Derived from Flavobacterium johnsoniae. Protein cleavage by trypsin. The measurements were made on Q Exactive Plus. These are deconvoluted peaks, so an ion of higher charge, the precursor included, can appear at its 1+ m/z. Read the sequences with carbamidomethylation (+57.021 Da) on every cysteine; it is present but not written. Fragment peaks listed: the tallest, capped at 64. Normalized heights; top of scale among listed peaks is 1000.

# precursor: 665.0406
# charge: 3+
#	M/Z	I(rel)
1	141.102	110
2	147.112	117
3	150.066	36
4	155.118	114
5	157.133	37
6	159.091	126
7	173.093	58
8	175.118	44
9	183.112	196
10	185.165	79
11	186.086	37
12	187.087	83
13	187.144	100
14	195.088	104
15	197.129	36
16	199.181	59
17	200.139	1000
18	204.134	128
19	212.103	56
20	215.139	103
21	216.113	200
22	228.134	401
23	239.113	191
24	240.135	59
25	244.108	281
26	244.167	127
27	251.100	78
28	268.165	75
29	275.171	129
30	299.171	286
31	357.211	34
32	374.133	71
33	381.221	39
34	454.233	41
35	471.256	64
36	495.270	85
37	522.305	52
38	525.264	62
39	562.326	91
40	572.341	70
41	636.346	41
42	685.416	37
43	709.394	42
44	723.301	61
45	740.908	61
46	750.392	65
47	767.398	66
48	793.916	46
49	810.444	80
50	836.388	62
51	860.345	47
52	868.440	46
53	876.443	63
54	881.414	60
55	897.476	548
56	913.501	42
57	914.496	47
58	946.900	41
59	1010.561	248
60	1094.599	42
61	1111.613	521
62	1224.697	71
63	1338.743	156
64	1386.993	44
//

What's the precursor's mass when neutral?
(m/z − 1.00728) × 3 = 1992.100 Da.

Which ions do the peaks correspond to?
147.11 = y1, 244.17 = y2, 381.22 = y3, 495.27 = y4, 709.39 = y6, 810.44 = y7, 897.48 = y8, 1010.56 = y9, 1111.61 = y10, 1224.70 = y11, 1338.74 = y12, 740.91 = y14++, 228.13 = b2, 299.17 = b3, 1094.60 = y10-NH3, 200.14 = a2, 173.09 = int. TA, 186.09 = int. AN, 187.14 = int. IT-CO, 197.13 = int. IT-H2O, 215.14 = int. IT, 357.21 = int. AITA

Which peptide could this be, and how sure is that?
#1 NIAITAANLTISTTINHPK (0.99)

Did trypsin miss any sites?
None.